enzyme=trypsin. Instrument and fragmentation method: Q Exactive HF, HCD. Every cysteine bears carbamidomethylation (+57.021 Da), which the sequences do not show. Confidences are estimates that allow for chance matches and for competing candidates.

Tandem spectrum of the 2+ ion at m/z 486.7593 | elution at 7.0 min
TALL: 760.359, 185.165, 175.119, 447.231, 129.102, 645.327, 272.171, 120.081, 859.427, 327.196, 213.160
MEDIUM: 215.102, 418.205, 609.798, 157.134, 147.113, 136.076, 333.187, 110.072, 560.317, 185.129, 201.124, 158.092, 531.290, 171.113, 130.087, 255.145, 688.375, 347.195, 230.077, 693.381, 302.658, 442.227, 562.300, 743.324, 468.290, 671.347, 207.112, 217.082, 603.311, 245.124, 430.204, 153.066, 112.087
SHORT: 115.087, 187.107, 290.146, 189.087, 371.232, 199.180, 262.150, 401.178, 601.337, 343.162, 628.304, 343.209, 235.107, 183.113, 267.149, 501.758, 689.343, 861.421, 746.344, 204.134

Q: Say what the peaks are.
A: {"175.119": "y1", "290.146": "y2", "418.205": "y3", "531.290": "y4", "645.327": "y5", "760.359": "y6", "859.427": "y7", "213.160": "b2", "442.227": "b4", "158.092": "y1-NH3", "401.178": "y3-NH3", "628.304": "y5-NH3", "185.165": "a2", "187.107": "int(VD-CO)", "215.102": "int(VD)", "230.077": "int(DN)", "343.162": "int(DNI)", "112.087": "Imm-R-NH3"}

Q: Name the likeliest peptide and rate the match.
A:
  IVDNIQDR, 99%
Probable second peptide in the scan: KIEYSM(+15.99)QLNASR (3+), giving y2 262.150, y3 333.187, y4 447.231, y5 560.317, y6 688.375